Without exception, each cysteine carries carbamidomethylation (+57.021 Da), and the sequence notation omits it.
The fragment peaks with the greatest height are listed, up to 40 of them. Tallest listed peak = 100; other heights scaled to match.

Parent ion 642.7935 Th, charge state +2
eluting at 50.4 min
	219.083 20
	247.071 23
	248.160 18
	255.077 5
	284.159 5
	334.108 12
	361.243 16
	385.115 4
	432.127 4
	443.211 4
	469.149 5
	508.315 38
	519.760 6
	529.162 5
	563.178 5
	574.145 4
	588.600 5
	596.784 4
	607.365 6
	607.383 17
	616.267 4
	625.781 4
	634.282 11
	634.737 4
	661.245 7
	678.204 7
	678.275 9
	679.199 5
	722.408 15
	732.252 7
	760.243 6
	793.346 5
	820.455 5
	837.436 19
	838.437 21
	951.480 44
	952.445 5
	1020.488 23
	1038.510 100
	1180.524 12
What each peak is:
ion	m/z
a2	219.083
y2	248.160
b3	334.108
y3	361.243
y4	508.315
y9^2+	519.760
b5	563.178
y5	607.383
precursor-NH3^2+	634.282
b6	678.204
y6	722.408
b7-NH3	760.243
y7	837.436
y8	951.480
y9	1038.510
Peptide candidates:
1. DMSNDDVFITK [0.99]
Modified residues: none | Elemental formula: C54H85N13O21S | Theoretical neutral mass: 1283.5704 Da | Error: +1.6 ppm | Bond coverage: 8 of 10 | Protein match: 50S ribosomal protein L31 (SAMN05444388_10390, A0A1M5KIG2) | Protein's organism: Flavobacterium johnsoniae | Precursor neutral mass: 1283.572 Da

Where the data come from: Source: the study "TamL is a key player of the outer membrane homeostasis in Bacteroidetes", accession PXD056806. Species of origin: Flavobacterium johnsoniae. Recorded for this sample: medium: CYE medium. Cleavage enzyme: trypsin. Spectra were acquired on timsTOF Pro.